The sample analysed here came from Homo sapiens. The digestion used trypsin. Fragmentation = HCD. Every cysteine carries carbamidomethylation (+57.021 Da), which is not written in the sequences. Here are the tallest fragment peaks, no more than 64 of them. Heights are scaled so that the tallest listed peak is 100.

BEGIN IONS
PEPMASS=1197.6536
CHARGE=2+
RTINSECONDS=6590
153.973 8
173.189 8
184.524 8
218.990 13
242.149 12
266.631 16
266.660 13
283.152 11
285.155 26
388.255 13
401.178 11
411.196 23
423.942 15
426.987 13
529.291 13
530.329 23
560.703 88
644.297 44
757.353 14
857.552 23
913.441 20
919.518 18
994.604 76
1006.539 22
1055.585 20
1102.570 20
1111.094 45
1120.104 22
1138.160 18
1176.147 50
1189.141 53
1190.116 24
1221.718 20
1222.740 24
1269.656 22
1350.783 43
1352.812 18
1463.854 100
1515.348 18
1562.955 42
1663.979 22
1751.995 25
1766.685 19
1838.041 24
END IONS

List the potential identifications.
(carb)-IQSGQSSTVIENIHTIIAAAAVK
Estimated confidence: 99%

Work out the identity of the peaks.
388.26 → y4
530.33 → y6
857.55 → y9
994.60 → y10
1221.72 → y12
1350.78 → y13
1463.85 → y14
1562.96 → y15
1663.98 → y16
1838.04 → y18
919.52 → y18 2+
1055.59 → y21 2+
285.16 → b2
644.30 → b6
1111.09 → y22-NH3 2+
411.20 → b4-H2O
913.44 → b9-H2O
1189.14 → parent-NH3 2+
242.15 → int AAV
401.18 → int QSGQ